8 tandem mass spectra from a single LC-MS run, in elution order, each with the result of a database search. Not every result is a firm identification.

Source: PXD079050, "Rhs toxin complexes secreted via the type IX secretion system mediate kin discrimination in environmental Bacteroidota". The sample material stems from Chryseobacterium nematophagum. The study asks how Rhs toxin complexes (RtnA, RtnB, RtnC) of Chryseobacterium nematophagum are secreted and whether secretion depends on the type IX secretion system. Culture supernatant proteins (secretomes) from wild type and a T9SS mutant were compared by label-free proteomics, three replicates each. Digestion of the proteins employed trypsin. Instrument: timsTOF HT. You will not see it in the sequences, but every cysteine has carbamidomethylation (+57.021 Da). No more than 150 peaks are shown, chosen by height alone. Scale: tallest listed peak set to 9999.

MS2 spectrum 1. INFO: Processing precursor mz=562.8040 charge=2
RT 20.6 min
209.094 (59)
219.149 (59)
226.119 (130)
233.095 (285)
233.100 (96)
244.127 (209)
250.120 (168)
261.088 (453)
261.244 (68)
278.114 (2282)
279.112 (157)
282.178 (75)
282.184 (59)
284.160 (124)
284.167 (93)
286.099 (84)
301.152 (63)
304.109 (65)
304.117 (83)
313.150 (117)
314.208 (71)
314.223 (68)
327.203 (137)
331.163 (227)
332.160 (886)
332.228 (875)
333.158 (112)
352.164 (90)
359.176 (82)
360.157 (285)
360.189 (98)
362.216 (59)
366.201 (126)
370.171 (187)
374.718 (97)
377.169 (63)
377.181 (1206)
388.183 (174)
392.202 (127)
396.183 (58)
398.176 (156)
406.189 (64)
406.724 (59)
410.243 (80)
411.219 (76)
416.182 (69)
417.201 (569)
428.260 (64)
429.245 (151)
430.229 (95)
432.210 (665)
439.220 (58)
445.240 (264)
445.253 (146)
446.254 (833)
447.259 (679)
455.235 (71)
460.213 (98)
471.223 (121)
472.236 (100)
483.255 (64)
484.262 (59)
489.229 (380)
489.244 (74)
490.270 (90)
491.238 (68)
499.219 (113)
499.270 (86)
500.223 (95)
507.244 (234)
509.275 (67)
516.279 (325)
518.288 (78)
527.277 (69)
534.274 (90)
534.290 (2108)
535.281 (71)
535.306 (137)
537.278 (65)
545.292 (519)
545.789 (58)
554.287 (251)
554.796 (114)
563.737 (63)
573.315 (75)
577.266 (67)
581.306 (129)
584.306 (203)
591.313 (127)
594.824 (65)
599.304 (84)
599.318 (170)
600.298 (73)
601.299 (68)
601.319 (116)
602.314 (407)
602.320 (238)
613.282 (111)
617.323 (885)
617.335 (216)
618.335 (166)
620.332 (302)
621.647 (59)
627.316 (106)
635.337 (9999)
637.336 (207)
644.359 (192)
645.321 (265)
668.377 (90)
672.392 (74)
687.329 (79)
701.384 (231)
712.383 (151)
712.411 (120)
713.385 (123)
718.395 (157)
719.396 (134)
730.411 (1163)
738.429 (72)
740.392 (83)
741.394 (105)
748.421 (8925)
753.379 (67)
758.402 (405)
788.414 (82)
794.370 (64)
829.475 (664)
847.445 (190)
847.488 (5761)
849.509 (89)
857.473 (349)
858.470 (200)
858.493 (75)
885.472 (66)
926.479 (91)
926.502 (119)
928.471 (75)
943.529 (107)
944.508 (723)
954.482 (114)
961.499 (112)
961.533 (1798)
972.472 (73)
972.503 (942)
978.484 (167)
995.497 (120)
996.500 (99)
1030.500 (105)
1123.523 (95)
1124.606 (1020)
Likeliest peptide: YNVLTSDKGK, confident
Monoisotopic mass: 1123.5873 Da; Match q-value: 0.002
Matched peaks: y_3 = 332.23 | y_5 = 534.29 | y_6 = 635.34 | y_7 = 748.42 | y_7^2 = 374.72 | y_8 = 847.49 | y_9 = 961.53 | b_2 = 278.11 | b_3 = 377.18 | b_4 = 490.27 | b_5 = 591.31 | b_9 = 978.48 | y_4-H2O = 429.25 | y_4-NH3 = 430.23 | y_5-H2O = 516.28 | y_6-H2O = 617.32 | y_7-H2O = 730.41 | y_7-NH3^2 = 366.20 | y_8-H2O = 829.48 | y_9-H2O = 943.53 | y_9-NH3 = 944.51 | b_2-NH3 = 261.09 | b_3-H2O = 359.18 | b_3-NH3 = 360.16 | a_2 = 250.12 | prec-NH3^2 = 554.29 | int(DK) = 244.13 | int(DKG) = 301.15 | int(TSD) = 304.12 | int(SDK-H2O) = 313.15 | int(VLT) = 314.21 | int(NVL) = 327.20 | int(SDK) = 331.16 | int(SDKG) = 388.18 | int(LTSD) = 417.20 | int(TSDK) = 432.21

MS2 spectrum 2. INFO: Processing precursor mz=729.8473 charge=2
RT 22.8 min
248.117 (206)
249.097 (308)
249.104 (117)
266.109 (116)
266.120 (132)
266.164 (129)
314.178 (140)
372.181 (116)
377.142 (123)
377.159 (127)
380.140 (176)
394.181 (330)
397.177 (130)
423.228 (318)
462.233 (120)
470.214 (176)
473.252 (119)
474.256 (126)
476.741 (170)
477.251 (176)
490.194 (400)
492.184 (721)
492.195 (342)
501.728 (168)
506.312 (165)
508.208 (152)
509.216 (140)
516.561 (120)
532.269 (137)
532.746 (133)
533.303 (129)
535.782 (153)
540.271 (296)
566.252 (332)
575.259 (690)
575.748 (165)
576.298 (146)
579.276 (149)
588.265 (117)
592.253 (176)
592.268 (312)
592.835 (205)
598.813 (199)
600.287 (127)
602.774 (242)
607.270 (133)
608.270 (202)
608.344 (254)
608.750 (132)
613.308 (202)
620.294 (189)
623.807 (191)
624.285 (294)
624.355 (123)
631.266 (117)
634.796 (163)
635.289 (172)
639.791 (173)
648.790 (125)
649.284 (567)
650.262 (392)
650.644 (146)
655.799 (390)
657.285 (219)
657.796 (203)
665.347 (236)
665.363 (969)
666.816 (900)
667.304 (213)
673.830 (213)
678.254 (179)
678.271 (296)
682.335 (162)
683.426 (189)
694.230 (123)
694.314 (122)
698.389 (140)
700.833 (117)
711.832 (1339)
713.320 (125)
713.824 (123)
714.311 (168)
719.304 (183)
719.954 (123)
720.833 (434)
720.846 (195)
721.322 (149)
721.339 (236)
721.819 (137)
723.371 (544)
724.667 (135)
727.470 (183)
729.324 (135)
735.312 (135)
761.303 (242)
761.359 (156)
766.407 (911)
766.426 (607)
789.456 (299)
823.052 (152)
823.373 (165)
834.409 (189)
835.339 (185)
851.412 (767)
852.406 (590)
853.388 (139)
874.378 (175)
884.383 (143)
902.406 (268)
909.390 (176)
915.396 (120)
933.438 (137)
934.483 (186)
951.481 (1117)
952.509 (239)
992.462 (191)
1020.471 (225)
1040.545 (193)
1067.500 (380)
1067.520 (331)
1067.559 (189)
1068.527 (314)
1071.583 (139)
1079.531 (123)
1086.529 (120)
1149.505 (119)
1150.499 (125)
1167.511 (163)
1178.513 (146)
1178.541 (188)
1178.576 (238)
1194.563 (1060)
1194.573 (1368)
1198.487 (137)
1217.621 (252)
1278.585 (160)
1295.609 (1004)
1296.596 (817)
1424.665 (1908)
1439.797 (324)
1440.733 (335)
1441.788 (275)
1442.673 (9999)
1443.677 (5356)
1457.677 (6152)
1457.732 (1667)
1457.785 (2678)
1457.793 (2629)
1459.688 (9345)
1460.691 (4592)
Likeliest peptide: no confident match

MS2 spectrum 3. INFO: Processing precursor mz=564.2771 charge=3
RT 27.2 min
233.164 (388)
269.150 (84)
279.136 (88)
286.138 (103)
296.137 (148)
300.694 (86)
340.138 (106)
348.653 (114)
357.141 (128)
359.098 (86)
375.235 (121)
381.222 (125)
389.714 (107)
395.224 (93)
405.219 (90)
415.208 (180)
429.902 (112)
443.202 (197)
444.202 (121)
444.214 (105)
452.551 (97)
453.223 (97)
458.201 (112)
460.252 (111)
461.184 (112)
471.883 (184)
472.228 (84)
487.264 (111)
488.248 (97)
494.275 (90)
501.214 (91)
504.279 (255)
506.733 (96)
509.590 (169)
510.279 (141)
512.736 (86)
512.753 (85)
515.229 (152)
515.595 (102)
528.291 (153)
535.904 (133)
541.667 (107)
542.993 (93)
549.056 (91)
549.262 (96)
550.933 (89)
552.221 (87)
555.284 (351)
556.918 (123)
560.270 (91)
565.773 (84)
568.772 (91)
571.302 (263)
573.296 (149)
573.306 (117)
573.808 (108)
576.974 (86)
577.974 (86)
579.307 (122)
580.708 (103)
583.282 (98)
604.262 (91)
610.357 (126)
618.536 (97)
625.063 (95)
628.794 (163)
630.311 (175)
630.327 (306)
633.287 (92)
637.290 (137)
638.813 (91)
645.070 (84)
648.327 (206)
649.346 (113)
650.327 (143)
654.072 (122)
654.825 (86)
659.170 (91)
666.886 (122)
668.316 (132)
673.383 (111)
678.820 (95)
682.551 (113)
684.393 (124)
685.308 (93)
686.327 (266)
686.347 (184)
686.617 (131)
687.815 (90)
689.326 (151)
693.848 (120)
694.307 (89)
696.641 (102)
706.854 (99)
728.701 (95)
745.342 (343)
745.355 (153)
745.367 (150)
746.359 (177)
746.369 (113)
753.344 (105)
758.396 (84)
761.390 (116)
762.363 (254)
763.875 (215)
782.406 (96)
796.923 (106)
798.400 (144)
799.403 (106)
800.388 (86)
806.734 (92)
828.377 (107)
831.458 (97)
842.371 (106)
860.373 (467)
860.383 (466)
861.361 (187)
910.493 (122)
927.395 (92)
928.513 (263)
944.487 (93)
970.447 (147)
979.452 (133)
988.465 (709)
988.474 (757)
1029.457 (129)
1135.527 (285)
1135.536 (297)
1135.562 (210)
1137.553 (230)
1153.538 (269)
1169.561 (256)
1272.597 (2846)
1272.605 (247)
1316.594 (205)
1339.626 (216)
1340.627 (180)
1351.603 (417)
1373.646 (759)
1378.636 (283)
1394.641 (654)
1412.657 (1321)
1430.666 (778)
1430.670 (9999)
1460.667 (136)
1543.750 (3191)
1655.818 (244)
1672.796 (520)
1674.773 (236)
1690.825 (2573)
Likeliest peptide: unassigned

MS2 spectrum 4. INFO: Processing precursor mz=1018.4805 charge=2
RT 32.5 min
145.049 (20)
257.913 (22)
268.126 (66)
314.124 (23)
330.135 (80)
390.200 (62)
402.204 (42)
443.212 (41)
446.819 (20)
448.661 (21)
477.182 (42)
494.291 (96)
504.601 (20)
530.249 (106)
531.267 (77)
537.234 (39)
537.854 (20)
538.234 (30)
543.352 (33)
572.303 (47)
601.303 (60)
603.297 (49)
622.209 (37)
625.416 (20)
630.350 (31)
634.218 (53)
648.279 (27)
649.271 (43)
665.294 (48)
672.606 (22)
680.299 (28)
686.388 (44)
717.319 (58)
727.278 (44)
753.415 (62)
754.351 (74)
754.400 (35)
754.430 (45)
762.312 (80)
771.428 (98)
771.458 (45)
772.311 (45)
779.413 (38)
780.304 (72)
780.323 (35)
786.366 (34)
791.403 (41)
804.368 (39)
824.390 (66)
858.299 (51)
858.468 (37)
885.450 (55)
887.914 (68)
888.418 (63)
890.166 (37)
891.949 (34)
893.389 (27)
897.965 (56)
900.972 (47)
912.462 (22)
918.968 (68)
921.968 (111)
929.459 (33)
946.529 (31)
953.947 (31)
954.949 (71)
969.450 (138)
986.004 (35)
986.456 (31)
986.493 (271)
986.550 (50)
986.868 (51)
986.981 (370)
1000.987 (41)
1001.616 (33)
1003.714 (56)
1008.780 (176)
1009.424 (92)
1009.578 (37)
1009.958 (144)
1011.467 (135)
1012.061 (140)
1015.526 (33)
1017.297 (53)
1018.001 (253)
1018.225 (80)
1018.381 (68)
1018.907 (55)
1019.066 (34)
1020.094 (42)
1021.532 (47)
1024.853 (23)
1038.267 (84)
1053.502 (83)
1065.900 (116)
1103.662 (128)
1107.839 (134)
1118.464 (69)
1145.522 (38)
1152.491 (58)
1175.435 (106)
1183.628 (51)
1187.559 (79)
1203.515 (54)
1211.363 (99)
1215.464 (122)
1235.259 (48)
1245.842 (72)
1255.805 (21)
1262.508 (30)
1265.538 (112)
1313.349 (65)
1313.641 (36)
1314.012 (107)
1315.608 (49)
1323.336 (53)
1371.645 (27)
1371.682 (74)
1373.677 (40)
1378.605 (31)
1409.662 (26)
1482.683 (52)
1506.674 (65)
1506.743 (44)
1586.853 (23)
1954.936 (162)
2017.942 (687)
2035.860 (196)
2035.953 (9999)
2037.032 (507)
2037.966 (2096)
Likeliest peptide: EAELSKLNEEINQ[+0.9840]M[+15.9949]QDK, doubtful or EAELSKLNEEINQM[+15.9949]Q[+0.9840]DK, doubtful or EAELSKLNEEIN[+0.9840]QM[+15.9949]QDK, doubtful or EAELSKLN[+0.9840]EEINQM[+15.9949]QDK, doubtful
Matched peaks, taking the likeliest candidate: y_3 = 390.20 | y_4 = 537.23 | y_6 = 780.32 | y_7 = 893.39 | y_10 = 1265.54 | y_11 = 1378.61 | y_16^2 = 953.95 | b_3 = 330.14 | b_4 = 443.21 | b_5 = 530.25 | b_7 = 771.43 | b_15^2 = 887.91 | y_5-H2O = 648.28 | y_6-H2O = 762.31 | b_7-H2O = 753.42 | b_7-NH3 = 754.40 | b_13-NH3 = 1482.68 | prec-NH3^2 = 1009.96 | prec = 2035.95 | b_15^2+i = 888.42

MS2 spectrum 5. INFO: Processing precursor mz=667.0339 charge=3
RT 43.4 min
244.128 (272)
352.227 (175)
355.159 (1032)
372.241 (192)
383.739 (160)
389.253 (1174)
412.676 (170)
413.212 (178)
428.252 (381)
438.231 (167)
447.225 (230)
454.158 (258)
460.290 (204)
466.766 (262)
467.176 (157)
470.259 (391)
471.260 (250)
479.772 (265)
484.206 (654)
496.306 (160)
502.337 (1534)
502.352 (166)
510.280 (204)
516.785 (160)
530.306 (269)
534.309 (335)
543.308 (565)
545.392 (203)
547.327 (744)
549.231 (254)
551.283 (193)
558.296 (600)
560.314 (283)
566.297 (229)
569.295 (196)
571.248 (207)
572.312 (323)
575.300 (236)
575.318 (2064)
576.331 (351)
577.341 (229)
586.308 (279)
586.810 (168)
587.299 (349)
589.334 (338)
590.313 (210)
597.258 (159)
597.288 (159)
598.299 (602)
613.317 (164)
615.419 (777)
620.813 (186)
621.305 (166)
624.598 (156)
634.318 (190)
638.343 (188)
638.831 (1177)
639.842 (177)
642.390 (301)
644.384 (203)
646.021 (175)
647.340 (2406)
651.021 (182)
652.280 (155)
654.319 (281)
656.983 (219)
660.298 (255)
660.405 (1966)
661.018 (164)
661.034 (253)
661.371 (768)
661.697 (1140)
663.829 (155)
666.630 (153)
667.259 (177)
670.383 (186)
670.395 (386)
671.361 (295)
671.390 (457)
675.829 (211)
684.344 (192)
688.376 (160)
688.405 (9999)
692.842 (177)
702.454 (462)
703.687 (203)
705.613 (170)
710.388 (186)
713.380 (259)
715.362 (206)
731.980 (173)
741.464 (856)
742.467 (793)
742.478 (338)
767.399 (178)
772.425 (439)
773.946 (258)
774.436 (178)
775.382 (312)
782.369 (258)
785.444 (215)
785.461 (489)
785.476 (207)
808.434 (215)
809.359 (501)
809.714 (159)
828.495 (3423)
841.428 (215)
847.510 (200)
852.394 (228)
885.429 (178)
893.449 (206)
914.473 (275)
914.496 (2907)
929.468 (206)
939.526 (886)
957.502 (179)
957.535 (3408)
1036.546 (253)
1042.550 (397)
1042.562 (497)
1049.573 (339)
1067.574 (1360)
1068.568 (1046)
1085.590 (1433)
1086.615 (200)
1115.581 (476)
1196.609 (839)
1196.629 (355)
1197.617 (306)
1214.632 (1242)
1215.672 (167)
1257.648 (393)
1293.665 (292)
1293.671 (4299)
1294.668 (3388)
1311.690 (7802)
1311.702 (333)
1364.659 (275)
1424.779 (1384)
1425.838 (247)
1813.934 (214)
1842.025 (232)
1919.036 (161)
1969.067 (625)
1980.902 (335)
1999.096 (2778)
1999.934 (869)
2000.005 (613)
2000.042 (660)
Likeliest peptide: KAEVFLPEQES[-18.0106]GSLILTR, leaning or KAEVFLPEQESGS[-18.0106]LILTR, doubtful
Matched peaks, taking the likeliest candidate: y_3 = 389.25 | y_4 = 502.34 | y_5 = 615.42 | y_6 = 702.45 | y_8 = 828.50 | y_9 = 957.54 | y_10 = 1085.59 | y_10^2 = 543.31 | y_11 = 1214.63 | y_12 = 1311.69 | y_13 = 1424.78 | b_4 = 428.25 | b_5 = 575.32 | b_6 = 688.41 | b_7 = 785.46 | b_8 = 914.50 | b_9 = 1042.56 | b_10^2 = 586.31 | b_11^2 = 620.81 | b_13^2 = 692.84 | y_7-H2O = 741.46 | y_9-H2O = 939.53 | y_9-H2O^2 = 470.26 | y_10-H2O = 1067.57 | y_11-H2O = 1196.63 | y_12-H2O = 1293.67 | y_12-H2O^2 = 647.34 | b_5-NH3 = 558.30 | b_6-H2O = 670.40 | b_6-NH3 = 671.39 | a_5 = 547.33 | prec-H2O^3 = 661.03 | prec-NH3^3 = 661.37 | prec = 1999.10 | int(PEQ) = 355.16 | int(AEVF) = 447.23 | int(PEQE) = 484.21 | b_10^2+i = 586.81 | y_7-H2O+i = 742.47 | y_10-H2O+i = 1068.57 | y_12-H2O+i = 1294.67

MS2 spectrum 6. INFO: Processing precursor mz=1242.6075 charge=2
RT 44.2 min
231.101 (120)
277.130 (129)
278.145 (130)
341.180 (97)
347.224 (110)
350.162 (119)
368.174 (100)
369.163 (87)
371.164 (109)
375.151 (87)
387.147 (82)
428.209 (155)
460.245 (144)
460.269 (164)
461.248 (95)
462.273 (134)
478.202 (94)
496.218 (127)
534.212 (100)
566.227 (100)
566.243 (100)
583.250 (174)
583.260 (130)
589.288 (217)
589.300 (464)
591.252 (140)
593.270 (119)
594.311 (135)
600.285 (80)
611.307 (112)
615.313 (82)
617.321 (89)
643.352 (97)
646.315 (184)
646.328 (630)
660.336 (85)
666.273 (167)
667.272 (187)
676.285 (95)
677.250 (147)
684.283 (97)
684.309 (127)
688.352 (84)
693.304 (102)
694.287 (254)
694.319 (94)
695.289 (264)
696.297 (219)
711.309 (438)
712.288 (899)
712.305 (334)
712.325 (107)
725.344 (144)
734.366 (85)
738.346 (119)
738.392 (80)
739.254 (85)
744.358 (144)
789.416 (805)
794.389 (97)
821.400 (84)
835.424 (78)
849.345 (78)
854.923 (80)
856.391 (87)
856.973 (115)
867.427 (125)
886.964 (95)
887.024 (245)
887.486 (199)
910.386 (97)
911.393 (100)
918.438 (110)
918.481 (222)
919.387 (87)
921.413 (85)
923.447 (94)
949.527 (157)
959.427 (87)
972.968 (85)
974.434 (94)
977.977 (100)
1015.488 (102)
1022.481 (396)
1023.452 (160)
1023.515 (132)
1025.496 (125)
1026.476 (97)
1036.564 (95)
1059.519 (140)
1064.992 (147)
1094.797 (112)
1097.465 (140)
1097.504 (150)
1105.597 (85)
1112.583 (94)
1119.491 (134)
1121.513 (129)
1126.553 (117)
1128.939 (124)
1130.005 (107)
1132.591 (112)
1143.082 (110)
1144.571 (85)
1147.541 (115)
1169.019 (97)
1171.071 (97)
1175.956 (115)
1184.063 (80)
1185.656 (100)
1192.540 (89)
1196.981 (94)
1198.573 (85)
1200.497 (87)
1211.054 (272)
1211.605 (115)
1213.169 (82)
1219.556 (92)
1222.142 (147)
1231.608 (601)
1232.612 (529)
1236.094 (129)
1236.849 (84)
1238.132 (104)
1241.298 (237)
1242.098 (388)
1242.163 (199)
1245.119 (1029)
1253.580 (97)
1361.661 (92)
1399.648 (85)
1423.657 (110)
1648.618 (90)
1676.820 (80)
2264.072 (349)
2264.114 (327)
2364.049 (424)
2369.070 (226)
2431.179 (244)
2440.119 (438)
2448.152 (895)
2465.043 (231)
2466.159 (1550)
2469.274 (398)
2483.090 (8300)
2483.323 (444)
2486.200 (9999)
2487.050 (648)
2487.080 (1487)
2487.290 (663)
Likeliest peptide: GYFQSQPLTTENSIQSLENAQK as its M+1 isotope, leaning or GYFQSQPLTTENSIQ[+0.9840]SLENAQK, doubtful
Matched peaks, taking the likeliest candidate: y_4 = 460.25 | y_5 = 589.29 | y_7 = 789.42 | y_11 = 1231.61 | y_16^2 = 886.96 | b_4 = 496.22 | b_5 = 583.25 | b_6 = 711.31 | b_9 = 1022.48 | b_4-H2O = 478.20 | b_5-NH3 = 566.23 | b_6-H2O = 693.30 | b_6-NH3 = 694.29 | prec^2 = 1242.10 | b_6-NH3+i = 695.29 | b_6-NH3+2i = 696.30 | y_11+i = 1232.61

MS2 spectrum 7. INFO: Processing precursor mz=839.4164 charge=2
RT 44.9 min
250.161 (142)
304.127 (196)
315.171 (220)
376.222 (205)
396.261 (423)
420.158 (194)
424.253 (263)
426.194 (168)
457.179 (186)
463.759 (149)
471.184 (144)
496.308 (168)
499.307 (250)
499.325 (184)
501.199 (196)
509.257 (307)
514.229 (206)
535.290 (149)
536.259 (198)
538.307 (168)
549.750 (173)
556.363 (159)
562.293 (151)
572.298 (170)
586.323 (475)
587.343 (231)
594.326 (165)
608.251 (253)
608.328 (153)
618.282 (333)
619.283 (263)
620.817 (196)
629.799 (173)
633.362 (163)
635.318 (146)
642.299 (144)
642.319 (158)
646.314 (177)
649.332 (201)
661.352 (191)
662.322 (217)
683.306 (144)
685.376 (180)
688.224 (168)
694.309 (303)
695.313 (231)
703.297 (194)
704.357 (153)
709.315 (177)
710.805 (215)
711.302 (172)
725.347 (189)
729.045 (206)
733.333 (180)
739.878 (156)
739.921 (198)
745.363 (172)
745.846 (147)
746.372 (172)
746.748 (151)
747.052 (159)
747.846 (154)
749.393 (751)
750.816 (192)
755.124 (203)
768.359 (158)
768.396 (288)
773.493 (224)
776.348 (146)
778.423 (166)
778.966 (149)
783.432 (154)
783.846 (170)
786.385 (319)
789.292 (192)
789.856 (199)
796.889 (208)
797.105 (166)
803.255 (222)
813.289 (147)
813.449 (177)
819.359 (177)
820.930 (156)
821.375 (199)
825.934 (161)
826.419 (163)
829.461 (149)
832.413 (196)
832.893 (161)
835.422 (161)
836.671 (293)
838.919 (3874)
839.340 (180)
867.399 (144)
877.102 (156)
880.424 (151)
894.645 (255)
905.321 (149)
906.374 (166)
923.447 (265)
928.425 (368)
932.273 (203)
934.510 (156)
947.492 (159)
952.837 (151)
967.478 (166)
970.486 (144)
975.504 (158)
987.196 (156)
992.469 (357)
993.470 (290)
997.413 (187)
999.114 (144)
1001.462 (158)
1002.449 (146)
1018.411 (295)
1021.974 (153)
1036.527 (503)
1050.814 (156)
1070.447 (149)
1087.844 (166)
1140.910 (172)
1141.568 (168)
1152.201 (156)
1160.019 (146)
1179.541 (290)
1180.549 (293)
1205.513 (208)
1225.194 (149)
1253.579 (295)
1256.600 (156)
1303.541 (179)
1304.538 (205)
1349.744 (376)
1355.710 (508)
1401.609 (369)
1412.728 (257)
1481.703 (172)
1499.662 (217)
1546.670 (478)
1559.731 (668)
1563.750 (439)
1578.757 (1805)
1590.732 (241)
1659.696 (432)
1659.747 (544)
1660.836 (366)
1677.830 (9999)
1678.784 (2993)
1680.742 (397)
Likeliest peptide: VPNLNFN[+0.9840]EYSPINR, doubtful or VPNLN[+0.9840]FNEYSPINR, doubtful or VPN[+0.9840]LNFNEYSPINR, doubtful
Matched peaks, taking the likeliest candidate: y_4 = 499.31 | y_5 = 586.32 | y_6 = 749.39 | y_12 = 1481.70 | y_13 = 1578.76 | b_4 = 424.25 | b_5 = 538.31 | b_6 = 685.38 | b_10 = 1179.54 | a_4 = 396.26 | prec = 1677.83 | b_10+i = 1180.55

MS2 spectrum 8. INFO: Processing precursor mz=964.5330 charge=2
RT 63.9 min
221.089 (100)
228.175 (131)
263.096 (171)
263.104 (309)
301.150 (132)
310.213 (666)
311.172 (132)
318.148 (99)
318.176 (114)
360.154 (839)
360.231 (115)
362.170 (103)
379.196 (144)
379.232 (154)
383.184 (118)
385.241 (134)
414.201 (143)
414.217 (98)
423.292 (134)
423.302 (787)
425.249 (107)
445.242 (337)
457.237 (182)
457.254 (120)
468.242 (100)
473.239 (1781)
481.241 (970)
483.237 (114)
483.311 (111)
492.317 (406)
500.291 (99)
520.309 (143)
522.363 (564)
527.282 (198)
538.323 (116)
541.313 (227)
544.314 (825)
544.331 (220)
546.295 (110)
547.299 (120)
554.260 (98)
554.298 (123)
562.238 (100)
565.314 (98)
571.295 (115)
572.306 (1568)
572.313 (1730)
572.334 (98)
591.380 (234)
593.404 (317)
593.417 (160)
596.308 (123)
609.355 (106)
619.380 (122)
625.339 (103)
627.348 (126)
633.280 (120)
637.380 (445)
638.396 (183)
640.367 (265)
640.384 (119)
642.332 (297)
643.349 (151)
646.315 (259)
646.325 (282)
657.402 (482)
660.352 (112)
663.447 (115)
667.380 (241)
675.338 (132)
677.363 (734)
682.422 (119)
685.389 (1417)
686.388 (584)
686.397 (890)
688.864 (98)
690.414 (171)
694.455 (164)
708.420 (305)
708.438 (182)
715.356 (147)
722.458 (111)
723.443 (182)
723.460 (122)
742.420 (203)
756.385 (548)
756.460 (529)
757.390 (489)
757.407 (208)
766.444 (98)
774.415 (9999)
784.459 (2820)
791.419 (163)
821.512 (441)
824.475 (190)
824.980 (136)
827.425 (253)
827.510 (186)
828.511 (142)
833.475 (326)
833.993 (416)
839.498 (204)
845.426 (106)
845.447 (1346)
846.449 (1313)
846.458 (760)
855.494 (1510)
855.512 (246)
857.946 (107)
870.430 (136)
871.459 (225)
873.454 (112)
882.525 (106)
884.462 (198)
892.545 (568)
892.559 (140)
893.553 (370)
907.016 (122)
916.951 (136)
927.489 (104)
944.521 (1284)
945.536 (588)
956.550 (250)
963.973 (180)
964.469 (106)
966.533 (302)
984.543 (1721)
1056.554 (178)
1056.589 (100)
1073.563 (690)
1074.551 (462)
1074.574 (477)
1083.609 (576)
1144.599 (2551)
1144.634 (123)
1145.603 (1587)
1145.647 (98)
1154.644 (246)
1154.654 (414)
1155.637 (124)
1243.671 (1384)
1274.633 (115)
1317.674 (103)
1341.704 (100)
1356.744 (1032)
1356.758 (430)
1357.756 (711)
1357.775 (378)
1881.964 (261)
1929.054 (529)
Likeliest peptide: DFPLVLVAEVAPPVYNGK, confident
Monoisotopic mass: 1927.0455 Da; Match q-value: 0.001
Matched peaks: y_3 = 318.18 | y_4 = 481.24 | y_6 = 677.36 | y_7 = 774.42 | y_8 = 845.45 | y_9 = 944.52 | y_10 = 1073.56 | y_11 = 1144.60 | y_12 = 1243.67 | y_13 = 1356.76 | y_16^2 = 833.48 | y_17^2 = 907.02 | b_2 = 263.10 | b_3 = 360.15 | b_4 = 473.24 | b_5 = 572.31 | b_6 = 685.39 | b_7 = 784.46 | b_8 = 855.49 | b_9 = 984.54 | b_10 = 1083.61 | b_11 = 1154.64 | y_3-NH3 = 301.15 | y_9-NH3 = 927.49 | y_16-H2O^2 = 824.48 | b_5-H2O = 554.30 | b_6-H2O = 667.38 | b_7-H2O = 766.44 | b_9-H2O = 966.53 | a_4 = 445.24 | a_5 = 544.31 | a_7 = 756.46 | a_9 = 956.55 | int(PLV) = 310.21 | int(PLVLV) = 522.36 | int(PLVLVA) = 593.40 | b_6+i = 686.39 | b_6+i = 686.40 | y_16-H2O^2+i = 824.98 | y_8+i = 846.45 | y_10+i = 1074.57 | y_11+i = 1145.60 | b_11+i = 1155.64 | y_13+i = 1357.76